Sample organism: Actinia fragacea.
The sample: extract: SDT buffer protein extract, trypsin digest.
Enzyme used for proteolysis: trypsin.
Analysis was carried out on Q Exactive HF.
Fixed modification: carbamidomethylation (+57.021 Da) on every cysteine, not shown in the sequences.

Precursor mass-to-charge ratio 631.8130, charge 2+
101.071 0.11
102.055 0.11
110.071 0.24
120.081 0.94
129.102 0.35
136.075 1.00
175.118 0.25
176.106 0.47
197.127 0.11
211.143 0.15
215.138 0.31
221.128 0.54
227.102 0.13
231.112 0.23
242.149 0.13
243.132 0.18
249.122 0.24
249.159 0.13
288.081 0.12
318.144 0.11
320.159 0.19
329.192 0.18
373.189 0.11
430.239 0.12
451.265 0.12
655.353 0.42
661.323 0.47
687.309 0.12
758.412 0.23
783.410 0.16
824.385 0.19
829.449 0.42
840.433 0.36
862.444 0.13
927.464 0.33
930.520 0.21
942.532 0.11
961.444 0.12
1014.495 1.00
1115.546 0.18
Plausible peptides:
1. FTSSGQGFYLR, secure
Elemental formula: C58H83N15O17 | Explained intensity: 54% | Bond coverage: 8 of 10 | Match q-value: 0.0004 | Protein: Lethal(2) giant larvae protein homolog 1-like isoform X1 (LOC116296285, A0A6P8I5D4) | Precursor neutral mass: 1261.611 Da | Termini: one end was not made by the enzyme
Assigned peaks: imm(Q) at 101.07, imm(F) at 120.08, imm(Y) at 136.08, y1 at 175.12, a2 at 221.13, b2-H2O at 231.11, b2 at 249.12, b3-H2O at 318.14, y3 at 451.27, y5 at 655.35, y6 at 783.41, y7 at 840.43, y8 at 927.46, y9 at 1014.50, y10 at 1115.55